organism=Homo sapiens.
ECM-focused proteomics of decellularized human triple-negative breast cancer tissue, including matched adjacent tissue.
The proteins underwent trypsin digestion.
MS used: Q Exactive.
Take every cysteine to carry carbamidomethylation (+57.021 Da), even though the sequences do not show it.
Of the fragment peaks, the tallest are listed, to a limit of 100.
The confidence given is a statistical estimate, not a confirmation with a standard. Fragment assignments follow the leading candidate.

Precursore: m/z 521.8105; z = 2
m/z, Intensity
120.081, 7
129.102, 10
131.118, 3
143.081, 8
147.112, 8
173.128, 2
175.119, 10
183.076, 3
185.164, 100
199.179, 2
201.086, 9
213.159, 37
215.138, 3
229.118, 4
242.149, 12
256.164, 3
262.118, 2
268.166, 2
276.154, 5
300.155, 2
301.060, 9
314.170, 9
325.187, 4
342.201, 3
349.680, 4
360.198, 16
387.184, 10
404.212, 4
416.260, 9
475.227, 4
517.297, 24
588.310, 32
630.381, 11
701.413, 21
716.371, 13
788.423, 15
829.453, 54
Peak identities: 129.102 = y1-H2O, 147.112 = y1, 183.076 = int(EA-H2O), 185.164 = a2, 201.086 = int(EA), 213.159 = b2, 229.118 = int(VE), 242.149 = int(LQ), 276.154 = y2, 300.155 = int(VEA), 314.170 = int(EAI), 342.201 = b3, 387.184 = y3-NH3, 404.212 = y3, 517.297 = y4, 630.381 = y5, 701.413 = y6
Peptide matches:
1. IVEAILQEK (99%)
Formula: C47H83N11O15 | Calculated mass: 1041.6070 Da | Matched intensity: 57% | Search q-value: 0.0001 | Neutral mass: 1041.606 Da | Order taken from the database: I1-V2
Probable co-eluting peptide: IVLQIDNAR (2+, m/z 521.31): 175.119 = y1, 360.198 = y3, 475.227 = y4, 588.310 = y5, 716.371 = y6, 829.453 = y7